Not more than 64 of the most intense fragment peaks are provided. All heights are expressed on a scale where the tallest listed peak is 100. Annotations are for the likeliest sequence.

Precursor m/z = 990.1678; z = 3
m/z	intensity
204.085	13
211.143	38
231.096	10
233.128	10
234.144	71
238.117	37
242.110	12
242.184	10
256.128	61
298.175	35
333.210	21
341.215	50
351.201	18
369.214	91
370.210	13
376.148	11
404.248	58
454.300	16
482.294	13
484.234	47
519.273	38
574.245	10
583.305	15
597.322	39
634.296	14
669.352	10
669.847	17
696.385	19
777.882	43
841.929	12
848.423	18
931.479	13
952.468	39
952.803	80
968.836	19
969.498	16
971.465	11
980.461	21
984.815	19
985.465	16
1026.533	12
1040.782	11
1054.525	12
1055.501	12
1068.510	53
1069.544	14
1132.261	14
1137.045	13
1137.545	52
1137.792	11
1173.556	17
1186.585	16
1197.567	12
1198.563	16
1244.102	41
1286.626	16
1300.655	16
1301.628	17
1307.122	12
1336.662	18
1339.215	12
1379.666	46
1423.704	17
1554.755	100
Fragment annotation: b_2 (211.143) | y_2 (234.144) | int(PSA-H2O) (238.117) | int(LK) (242.184) | int(PSA) (256.128) | b_3 (298.175) | y_3 (333.210) | a_4 (341.215) | b_4-H2O (351.201) | b_4 (369.214) | int(DM(+15.99)L) (376.148) | y_4 (404.248) | a_5 (454.300) | b_5 (482.294) | int(PSALD) (484.234) | y_5 (519.273) | int(PSALDV) (583.305) | b_6 (597.322) | y_6 (634.296) | b_7 (696.385) | y_14^2 (777.882) | y_15^2 (841.929) | y_8 (848.423) | y_26^3 (952.468) | y_26^3 iso1 (952.803) | y_10 (1068.510) | y_20^2 (1137.045) | b_11 (1173.556) | y_21^2 (1186.585) | y_11 (1197.567) | y_11 iso1 (1198.563) | y_22^2 (1244.102) | b_12 (1286.626) | y_23^2 (1300.655) | y_25^2 (1379.666) | y_14 (1554.755)
First choice: IPSALDVTNDM(+15.99)LKPFLEGYTLDDAVSK
Confidence in the match: very high
Modified residues: oxidation on M11
Formula: C132H210N30O45S
Theoretical neutral mass: 2967.4787 Da
Error: +1.0 ppm
Bonds covered: 18 of 26
Protein match: Lipoxygenase domain-containing protein (TRIADDRAFT_63720, B3RR87)
Location: 250-276
Order not shown by the fragments: T8-M11, P14-L16, G18-Y19, T20-L21, S26-K27

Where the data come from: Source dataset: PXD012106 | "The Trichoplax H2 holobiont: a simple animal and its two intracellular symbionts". This sample is of Trichoplax sp. H2 origin. Conditions of this sample: material: whole animals. Digested with trypsin. Instrument = Q Exactive; fragmentation = HCD.